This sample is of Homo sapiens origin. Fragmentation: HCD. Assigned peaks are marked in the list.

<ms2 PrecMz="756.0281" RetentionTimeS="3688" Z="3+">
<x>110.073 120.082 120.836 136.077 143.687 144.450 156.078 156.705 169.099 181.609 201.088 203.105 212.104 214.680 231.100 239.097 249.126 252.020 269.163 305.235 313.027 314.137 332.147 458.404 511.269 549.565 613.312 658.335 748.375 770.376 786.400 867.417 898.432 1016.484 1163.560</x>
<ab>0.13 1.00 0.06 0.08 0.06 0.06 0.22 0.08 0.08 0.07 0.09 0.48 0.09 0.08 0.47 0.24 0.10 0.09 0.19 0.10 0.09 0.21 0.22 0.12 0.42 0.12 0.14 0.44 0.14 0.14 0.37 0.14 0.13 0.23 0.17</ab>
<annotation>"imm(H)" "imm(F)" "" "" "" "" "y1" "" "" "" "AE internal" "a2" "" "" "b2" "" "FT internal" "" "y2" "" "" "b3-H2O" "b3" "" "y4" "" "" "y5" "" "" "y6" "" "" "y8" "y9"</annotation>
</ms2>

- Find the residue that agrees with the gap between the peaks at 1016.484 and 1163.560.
  The two peaks differ by 147.076; this matches phenylalanine (F), residue mass 147.068.

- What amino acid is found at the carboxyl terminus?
  The residue is histidine (H).

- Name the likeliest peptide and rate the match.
  TETIEESLAEFTEQFNQLH (0.99)

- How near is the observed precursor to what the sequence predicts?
  Calculated m/z 756.0219 implies an error of +8.3 ppm.

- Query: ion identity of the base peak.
  m/z 120.082 is labelled imm(F), which refers to the immonium ion of phenylalanine.

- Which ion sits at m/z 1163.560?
  m/z 1163.560: y9, the last 9 residues (FTEQFNQLH), charge 1+.